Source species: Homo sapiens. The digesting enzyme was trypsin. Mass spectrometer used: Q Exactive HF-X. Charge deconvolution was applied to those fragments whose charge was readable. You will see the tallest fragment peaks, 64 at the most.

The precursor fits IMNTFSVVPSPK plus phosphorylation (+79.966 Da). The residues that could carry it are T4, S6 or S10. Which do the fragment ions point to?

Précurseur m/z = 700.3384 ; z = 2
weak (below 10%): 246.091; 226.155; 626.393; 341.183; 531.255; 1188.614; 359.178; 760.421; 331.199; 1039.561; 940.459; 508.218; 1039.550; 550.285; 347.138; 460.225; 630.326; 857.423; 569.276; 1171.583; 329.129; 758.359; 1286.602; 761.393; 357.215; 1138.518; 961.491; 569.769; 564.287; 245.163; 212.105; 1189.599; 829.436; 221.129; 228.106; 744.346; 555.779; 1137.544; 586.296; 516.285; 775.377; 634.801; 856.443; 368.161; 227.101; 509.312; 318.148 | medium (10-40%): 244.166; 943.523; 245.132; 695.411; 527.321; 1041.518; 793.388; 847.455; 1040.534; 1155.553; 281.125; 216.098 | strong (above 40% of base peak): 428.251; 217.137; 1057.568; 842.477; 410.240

For b4 at 460.225, y7 at 793.388 and y8 at 940.459, S6 gives a match and placement on T4 gives none. y4 at 428.251, y5 at 527.321 and y6 at 626.393 will fit S6 but will not fit S10. The modified residue is S6: IMNTFS(+79.97)VVPSPK.

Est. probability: 99%
Peaks accounted for: 428.251 is y4, 217.137 is a2, 1057.568 is y10-H3PO4, 842.477 is y8-H3PO4, 410.240 is y4-H2O, 244.166 is y2, 943.523 is y9-H3PO4, 245.132 is b2, 695.411 is y7-H3PO4, 527.321 is y5, 1041.518 is y9, 793.388 is y7, 1155.553 is y10, 216.098 is internal-NT, 246.091 is internal-MN, 226.155 is y2-H2O, 626.393 is y6, 1188.614 is y11-H3PO4, 359.178 is b3, 331.199 is y3, 940.459 is y8, 347.138 is internal-MNT, 460.225 is b4, 569.276 is y10-H2O(2+), 329.129 is internal-MNT-H2O, 1286.602 is y11, 1138.518 is b10-H2O, 569.769 is y10-NH3(2+), 1137.544 is y10-H2O, 775.377 is b7-H3PO4, 634.801 is y11-H2O(2+), 509.312 is y5-H2O